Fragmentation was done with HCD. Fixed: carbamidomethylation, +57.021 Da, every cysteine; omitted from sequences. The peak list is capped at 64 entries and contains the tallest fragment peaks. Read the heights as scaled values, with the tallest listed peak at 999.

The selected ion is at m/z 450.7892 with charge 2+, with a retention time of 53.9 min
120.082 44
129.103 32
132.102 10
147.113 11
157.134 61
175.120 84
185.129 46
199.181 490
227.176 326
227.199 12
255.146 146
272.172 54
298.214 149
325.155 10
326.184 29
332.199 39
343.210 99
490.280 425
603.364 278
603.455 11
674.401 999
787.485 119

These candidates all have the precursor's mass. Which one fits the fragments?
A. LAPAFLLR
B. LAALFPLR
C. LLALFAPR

Candidate C.

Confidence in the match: almost certain, 99%
Fragment ions:
- 175.12: y1
- 272.17: y2
- 343.21: y3
- 490.28: y4
- 603.36: y5
- 674.40: y6
- 787.49: y7
- 227.18: b2
- 298.21: b3
- 255.15: y2-NH3
- 326.18: y3-NH3
- 199.18: a2
- 157.13: internal-LA-CO
- 185.13: internal-LA
- 332.20: internal-ALF
- 120.08: immonium F